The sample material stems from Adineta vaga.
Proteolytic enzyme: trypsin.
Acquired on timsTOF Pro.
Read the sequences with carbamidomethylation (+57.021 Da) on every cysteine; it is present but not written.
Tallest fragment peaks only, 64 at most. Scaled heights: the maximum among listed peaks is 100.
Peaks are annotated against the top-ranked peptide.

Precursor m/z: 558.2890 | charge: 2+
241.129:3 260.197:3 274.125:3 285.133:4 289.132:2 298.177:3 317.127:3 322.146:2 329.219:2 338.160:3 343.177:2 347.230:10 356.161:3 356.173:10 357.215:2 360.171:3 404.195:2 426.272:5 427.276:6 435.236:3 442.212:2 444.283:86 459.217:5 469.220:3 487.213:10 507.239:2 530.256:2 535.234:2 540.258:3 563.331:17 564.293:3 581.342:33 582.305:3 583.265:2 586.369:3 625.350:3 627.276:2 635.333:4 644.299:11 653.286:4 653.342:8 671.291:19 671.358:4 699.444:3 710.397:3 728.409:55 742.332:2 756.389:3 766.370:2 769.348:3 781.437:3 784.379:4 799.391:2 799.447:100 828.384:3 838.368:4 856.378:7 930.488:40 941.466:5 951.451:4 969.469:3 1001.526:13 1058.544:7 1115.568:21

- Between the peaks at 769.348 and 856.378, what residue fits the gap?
  The residue mass of serine (S) is 87.032, which matches the gap of 87.030.

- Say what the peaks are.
  y2 260.197
internal FH 285.133
a4 289.132
internal PSI 298.177
b4 317.127
y3-H2O 329.219
y3 347.230
internal AFH 356.173
y4-H2O 426.272
internal HPSI 435.236
y4 444.283
internal FHPS 469.220
internal MAFH 487.213
a6 507.239
b6 535.234
y5-H2O 563.331
y5 581.342
y6-H2O 710.397
y6 728.409
b8 769.348
y7-H2O 781.437
y7 799.447
a9 828.384
b9-H2O 838.368
b9 856.378
y8 930.488
a10 941.466
b10-H2O 951.451
b10 969.469
y9 1001.526
y10 1058.544
prec 1115.568

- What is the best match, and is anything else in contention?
  GGAMAFHPSIK
Reliability: 99%

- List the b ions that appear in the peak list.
  b4, b6, b8, b9 and b10.

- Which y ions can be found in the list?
  y2, y3, y4, y5, y6, y7, y8, y9 and y10.

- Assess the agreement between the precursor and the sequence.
  We calculate m/z 558.2870, so the error is +3.7 ppm.